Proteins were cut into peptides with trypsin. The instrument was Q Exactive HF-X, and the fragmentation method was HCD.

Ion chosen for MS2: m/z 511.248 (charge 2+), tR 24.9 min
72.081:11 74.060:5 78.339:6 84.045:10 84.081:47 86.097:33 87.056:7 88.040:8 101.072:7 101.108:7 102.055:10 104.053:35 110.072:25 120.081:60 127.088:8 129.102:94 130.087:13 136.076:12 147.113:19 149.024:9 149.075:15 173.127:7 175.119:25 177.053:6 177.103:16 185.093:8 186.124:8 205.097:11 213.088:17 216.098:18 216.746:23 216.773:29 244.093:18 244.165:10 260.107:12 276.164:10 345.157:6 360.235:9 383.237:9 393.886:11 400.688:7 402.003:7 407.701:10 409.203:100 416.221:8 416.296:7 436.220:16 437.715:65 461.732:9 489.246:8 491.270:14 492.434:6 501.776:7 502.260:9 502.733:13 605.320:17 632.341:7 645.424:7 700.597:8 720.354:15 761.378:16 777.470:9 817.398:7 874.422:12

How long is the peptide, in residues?
A total of 9 residues.

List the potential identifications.
FGPDNMGRK
Confidence in the match: almost certain, 99%
Also possible: nothing close

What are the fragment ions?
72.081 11 ?
74.060 5 ?
78.339 6 ?
84.045 10 ?
84.081 47 imm. K-NH3
86.097 33 ?
87.056 7 imm. N
88.040 8 imm. D
101.072 7 ?
101.108 7 imm. K
102.055 10 ?
104.053 35 imm. M
110.072 25 ?
120.081 60 imm. F
127.088 8 ?
129.102 94 y1-H2O
130.087 13 y1-NH3
136.076 12 ?
147.113 19 y1
149.024 9 ?
149.075 15 ?
173.127 7 ?
175.119 25 ?
177.053 6 ?
177.103 16 a2
185.093 8 ?
186.124 8 ?
205.097 11 b2
213.088 17 ?
216.098 18 ?
216.746 23 ?
216.773 29 ?
244.093 18 ?
244.165 10 ?
260.107 12 ?
276.164 10 ?
345.157 6 ?
360.235 9 y3
383.237 9 ?
393.886 11 ?
400.688 7 y7-NH3(2+)
402.003 7 ?
407.701 10 ?
409.203 100 y7(2+)
416.221 8 ?
416.296 7 ?
436.220 16 ?
437.715 65 y8(2+)
461.732 9 ?
489.246 8 ?
491.270 14 y4
492.434 6 ?
501.776 7 ?
502.260 9 ?
502.733 13 precursor-NH3(2+)
605.320 17 y5
632.341 7 ?
645.424 7 ?
700.597 8 ?
720.354 15 y6
761.378 16 ?
777.470 9 ?
817.398 7 y7
874.422 12 y8

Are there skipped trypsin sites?
After R8; 1 in total.

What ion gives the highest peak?
The peak at m/z 409.203 is the ion y7(2+), which here means the last 7 residues (PDNMGRK), charge 2+.